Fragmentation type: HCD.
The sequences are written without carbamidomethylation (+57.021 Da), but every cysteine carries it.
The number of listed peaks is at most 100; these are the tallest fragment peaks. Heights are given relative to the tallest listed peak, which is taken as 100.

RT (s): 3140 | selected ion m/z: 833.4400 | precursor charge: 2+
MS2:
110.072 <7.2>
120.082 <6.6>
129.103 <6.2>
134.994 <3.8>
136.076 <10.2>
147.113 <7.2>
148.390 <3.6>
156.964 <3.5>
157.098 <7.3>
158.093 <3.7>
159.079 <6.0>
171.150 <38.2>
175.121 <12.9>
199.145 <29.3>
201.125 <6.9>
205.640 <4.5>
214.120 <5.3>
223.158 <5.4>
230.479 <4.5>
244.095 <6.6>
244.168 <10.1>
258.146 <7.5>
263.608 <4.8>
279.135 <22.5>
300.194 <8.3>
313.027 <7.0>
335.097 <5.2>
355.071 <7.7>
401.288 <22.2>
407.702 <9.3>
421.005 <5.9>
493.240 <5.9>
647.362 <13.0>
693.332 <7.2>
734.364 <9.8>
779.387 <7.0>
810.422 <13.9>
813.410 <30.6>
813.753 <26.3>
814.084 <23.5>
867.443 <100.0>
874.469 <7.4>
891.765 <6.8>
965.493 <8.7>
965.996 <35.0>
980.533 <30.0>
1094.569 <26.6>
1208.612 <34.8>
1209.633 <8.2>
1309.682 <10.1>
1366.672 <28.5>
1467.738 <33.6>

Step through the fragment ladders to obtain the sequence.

For precursor m/z 833.4400 and charge 2+: neutral mass 1664.865 Da.

y ions: C-terminus first, starting mass water plus a proton (19.018):
y1 175.121: +156.103 = R
y3 401.288: +226.167 = a gap consistent with L/I + L/I
y5 647.362: +246.074 = a gap that fits D + M (order open)
y6 810.422: +163.060 = Y
y7 867.443: +57.021 = G
y8 980.533: +113.090 = L/I
y9 1094.569: +114.036 = N
y10 1208.612: +114.043 = N
y12 1366.672: +158.060 = a gap that fits A + S, or G + T (order open)
y13 1467.738: +101.066 = T
Delta mass, final y ion to intact peptide (MH+): 198.13 = a gap consistent with V + V

b series, reading in from the N-terminus, initial value a proton (1.007):
b2 199.145: +198.138 = a gap consistent with V + V
b3 300.194: +101.049 = T

So far the sequence reads [198.138]T[158.060]NNLGY[246.074][226.167]R, with masses in place of the unread parts. L stands for leucine or isoleucine, which have the same mass.

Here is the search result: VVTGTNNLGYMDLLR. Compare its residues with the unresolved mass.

198.138: VV, 198.137 by calculation
158.060: GT, 158.069 by calculation
246.074: MD, 246.067 by calculation
226.167: LL, 226.168 by calculation
Its calculated mass is 1664.856 Da, and the precursor gives 1664.865.

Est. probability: 99%
Fragment assignments: 136.076 is immonium Y, 158.093 is y1-NH3, 159.079 is TG internal, 171.150 is a2, 175.121 is y1, 199.145 is b2, 201.125 is VT internal, 258.146 is VTG internal, 300.194 is b3, 401.288 is y3, 647.362 is y5, 734.364 is y13 2+, 810.422 is y6, 867.443 is y7, 980.533 is y8, 1094.569 is y9, 1208.612 is y10, 1309.682 is y11, 1366.672 is y12, 1467.738 is y13